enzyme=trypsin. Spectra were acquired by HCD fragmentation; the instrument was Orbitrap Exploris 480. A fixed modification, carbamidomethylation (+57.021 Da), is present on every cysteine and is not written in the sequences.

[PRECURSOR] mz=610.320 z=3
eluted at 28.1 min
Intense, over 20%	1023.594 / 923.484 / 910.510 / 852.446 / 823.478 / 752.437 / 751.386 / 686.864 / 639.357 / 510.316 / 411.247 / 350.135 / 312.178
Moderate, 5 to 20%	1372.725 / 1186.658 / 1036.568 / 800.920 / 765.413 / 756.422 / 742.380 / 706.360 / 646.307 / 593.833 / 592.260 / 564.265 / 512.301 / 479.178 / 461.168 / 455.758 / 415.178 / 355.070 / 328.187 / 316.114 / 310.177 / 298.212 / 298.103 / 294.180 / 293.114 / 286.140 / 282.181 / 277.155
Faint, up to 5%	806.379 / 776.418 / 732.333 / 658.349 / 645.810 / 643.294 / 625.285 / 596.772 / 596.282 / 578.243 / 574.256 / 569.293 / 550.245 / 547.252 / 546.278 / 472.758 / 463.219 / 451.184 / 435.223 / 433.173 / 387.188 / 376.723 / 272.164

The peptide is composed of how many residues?
16 residues long.

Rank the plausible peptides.
EVVEGEYLSALEVVHR - 99%

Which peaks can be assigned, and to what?
int. YL 277.155; int. VEG 286.140; int. EY 293.114; int. EGE-H2O 298.103; b3-H2O 310.177; y2 312.178; int. EGE 316.114; b3 328.187; int. GEY 350.135; y6^2+ 376.723; y3 411.247; int. YLSA 435.223; y8^2+ 455.758; int. GEYL 463.219; int. EGEY 479.178; y4 510.316; y9^2+ 512.301; y10^2+ 593.833; b6-H2O 625.285; y5 639.357; b6 643.294; y11^2+ 658.349; y12^2+ 686.864; y13-H2O^2+ 742.380; y13^2+ 751.386; y6 752.437; y14^2+ 800.920; y7 823.478; y8 910.510; y9 1023.594; y10 1186.658; y12 1372.725
Likely interfering peptide: ALLASGVSLDFK/2 at m/z 610.85, with y2 294.180; b3 298.212; y7 765.413; y8 852.446; y9 923.484; y10 1036.568